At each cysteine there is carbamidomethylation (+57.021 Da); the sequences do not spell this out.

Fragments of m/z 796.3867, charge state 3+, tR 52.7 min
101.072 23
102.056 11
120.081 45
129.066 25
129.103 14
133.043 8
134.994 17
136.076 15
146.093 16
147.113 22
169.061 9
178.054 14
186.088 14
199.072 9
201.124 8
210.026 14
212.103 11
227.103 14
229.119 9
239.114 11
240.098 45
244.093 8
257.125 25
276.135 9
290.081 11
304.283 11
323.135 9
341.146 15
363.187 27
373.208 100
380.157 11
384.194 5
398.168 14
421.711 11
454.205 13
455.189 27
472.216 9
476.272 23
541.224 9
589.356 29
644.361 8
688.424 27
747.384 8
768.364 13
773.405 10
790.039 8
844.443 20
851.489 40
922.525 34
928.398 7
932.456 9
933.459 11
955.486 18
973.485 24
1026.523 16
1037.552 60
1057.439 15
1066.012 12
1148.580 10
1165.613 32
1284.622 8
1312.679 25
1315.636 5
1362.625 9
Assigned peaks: 101.07 immonium Q; 102.06 immonium E; 120.08 immonium F; 129.07 a1; 129.10 y1-H2O; 133.04 immonium C(cam); 136.08 immonium Y; 147.11 y1; 240.10 b2-H2O; 363.19 y3; 476.27 y4; 589.36 y5; 688.42 y6; 851.49 y7; 922.53 y8; 1037.55 y9; 1148.58 y10-NH3; 1165.61 y10; 1312.68 y11
Suggested sequence: (+42.01)-NTSKGQKCEFQDAYVLLSEK [confident]
PTMs: acetylation on the N-terminus; Molecular formula: C103H163N27O36S; Calculated monoisotopic mass: 2386.1475 Da; Mass error: -3.9 ppm; Share of listed intensity explained: 45%; Taxon: Homo sapiens

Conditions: The sample originates from Homo sapiens. Which fragmentation method? HCD.